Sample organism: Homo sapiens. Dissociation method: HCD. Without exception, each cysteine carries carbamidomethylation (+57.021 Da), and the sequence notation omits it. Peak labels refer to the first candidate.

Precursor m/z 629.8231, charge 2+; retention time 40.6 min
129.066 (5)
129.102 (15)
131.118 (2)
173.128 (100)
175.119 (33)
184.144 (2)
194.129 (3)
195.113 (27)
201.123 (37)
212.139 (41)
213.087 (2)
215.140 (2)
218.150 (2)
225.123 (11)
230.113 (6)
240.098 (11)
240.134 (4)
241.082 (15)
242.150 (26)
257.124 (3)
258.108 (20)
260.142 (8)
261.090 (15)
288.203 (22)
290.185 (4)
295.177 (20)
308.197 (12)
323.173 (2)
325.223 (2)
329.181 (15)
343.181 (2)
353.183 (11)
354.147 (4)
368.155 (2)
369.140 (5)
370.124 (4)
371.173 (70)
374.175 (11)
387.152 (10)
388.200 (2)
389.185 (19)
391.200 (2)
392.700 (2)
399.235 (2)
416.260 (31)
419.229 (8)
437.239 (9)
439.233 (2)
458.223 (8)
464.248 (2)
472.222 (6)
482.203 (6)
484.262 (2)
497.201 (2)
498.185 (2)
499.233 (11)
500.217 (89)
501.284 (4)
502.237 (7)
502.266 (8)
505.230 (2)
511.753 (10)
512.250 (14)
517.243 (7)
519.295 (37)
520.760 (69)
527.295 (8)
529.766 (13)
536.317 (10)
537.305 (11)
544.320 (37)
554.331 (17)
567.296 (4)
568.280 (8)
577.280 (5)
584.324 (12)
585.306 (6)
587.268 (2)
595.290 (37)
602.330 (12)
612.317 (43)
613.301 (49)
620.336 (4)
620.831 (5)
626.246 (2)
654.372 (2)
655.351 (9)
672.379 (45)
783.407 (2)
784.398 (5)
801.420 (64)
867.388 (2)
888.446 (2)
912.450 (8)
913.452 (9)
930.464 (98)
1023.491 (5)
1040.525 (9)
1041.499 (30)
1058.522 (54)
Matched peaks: 173.128 a2, 175.119 y1, 201.123 b2, 230.113 int(QE-CO), 240.098 int(QE-H2O), 242.150 int(LQ), 257.124 int(QQ), 258.108 int(QE), 288.203 y2, 329.181 b3, 369.140 int(QEE-H2O), 387.152 int(QEE), 392.700 y6-NH3 2+, 399.235 y3-NH3, 416.260 y3, 458.223 b4, 520.760 y8-H2O 2+, 527.295 y4-NH3, 529.766 y8 2+, 544.320 y4, 587.268 b5, 655.351 y5-NH3, 672.379 y5, 783.407 y6-H2O, 784.398 y6-NH3, 801.420 y6, 912.450 y7-H2O, 913.452 y7-H2O isotope, 930.464 y7, 1041.499 y8-NH3, 1058.522 y8
Proposed sequence: SLQEEQQQLR
Reliability: 99%
Modifications: none | Elemental formula: C51H87N17O20 | Intensity explained: 50% | Cleavages seen: 8 of 9 | Taxon: Homo sapiens | Precursor neutral mass: 1257.632 Da | Order not fixed by the main ion series: S1-L2